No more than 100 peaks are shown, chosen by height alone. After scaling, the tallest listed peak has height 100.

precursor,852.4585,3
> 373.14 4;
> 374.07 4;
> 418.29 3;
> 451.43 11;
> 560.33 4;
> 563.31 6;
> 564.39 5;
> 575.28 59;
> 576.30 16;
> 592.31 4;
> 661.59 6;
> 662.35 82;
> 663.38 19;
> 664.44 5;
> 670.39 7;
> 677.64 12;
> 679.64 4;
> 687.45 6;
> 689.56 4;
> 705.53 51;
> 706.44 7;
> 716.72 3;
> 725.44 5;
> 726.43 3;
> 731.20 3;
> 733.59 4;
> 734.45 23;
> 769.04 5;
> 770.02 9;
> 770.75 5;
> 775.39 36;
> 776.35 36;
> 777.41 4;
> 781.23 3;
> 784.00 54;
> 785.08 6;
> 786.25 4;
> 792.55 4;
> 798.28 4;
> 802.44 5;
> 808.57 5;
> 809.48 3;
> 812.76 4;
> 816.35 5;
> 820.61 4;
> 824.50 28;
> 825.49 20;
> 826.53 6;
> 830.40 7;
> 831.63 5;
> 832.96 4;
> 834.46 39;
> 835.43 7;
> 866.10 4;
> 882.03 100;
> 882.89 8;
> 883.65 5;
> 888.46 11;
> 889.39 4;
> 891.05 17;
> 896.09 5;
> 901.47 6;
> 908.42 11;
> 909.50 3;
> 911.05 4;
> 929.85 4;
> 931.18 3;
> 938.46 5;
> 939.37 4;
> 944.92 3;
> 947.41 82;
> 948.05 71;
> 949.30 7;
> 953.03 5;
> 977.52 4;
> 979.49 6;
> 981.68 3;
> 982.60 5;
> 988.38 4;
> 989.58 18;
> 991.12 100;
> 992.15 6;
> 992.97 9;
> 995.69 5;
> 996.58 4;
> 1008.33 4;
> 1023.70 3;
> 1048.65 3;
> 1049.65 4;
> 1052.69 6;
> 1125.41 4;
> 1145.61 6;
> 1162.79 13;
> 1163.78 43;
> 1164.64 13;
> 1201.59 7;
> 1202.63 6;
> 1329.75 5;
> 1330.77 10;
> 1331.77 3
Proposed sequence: [TMTpro]-SFAQAVAC[Carbamidomethyl]AEAGVTLISPFVGR (probable, 90%)
PTMs: a TMTpro tag on the N-terminus and carbamidomethylation on C8 | Molecular formula: C108[13C]7H184N28[15N]2O33S | Theoretical neutral mass: 2554.3538 Da | Precursor mass error: -0.1 ppm | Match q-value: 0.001 | Protein: Transaldolase (TALDO1, P37837) | Species: Homo sapiens | Observed mass: 2554.354 Da | Cleavage: one end was not made by the enzyme | Residues whose order the peaks leave open: S1-V6, C8-A11, P18-V20, G21-R22
Ions assigned: 575.28 [y5], 576.30 [y5 13C], 592.31 [b3-H2O], 662.35 [y6], 663.38 [y6 13C], 705.53 [b11²⁺], 734.45 [b12²⁺], 775.39 [y7], 784.00 [b13²⁺], 824.50 [y16²⁺], 834.46 [b14²⁺], 882.03 [b15-H2O²⁺], 888.46 [y8], 889.39 [y8 13C], 891.05 [b15²⁺], 908.42 [b6], 947.41 [b16²⁺], 979.49 [b7], 989.58 [y9], 991.12 [b17²⁺], 1145.61 [y11], 1162.79 [b20²⁺]

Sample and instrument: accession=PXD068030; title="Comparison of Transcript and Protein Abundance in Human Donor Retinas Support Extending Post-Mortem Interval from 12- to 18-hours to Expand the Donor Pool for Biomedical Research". In terms of species, the sample is from Homo sapiens. Sample conditions: material: retina (macular punch inferior to fovea); mixed in multiplex: post-mortem interval 12 h and 18 h, 7 donors; fraction: high pH fraction 34% acetonitrile. Proteolytic enzyme: trypsin. These are CID spectra acquired on Orbitrap Eclipse. Fragment masses are of low resolution, good to about 0.5 m/z.